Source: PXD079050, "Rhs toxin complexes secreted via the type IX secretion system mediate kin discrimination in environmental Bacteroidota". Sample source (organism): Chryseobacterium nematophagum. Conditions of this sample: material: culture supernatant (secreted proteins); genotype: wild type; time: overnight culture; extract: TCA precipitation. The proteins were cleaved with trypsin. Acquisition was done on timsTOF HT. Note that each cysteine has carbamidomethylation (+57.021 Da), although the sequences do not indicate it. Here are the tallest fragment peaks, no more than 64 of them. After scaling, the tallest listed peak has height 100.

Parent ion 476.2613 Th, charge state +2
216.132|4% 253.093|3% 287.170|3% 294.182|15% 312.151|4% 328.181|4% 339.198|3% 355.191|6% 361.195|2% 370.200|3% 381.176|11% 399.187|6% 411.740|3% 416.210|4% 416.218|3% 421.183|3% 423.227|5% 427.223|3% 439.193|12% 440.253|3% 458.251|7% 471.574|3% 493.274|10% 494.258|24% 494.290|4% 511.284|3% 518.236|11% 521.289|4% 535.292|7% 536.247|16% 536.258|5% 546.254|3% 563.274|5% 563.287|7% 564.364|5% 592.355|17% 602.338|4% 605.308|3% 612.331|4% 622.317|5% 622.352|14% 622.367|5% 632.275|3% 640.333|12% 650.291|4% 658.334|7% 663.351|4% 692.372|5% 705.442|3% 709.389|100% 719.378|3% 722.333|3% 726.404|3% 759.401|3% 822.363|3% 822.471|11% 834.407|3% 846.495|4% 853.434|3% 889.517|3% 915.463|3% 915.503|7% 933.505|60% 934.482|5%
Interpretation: EISKAEFK
Estimated confidence: 99%
Modified residues: none
Elemental formula: C43H70N10O14
Calculated mass: 950.5073 Da
Precursor mass error: +0.8 ppm
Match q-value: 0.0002
Observed mass: 950.508 Da
Order taken from the database: F7-K8
Peak assignments:
  216.13 internal SK
  287.17 internal SKA
  294.18 y2
  312.15 b3-H2O
  355.19 y6++
  411.74 y7++
  416.21 internal SKAE
  423.23 y3
  440.25 b4-H2O
  494.26 y4
  511.28 b5-H2O
  622.35 y5
  640.33 b6-H2O
  658.33 b6
  692.37 y6-NH3
  709.39 y6
  822.47 y7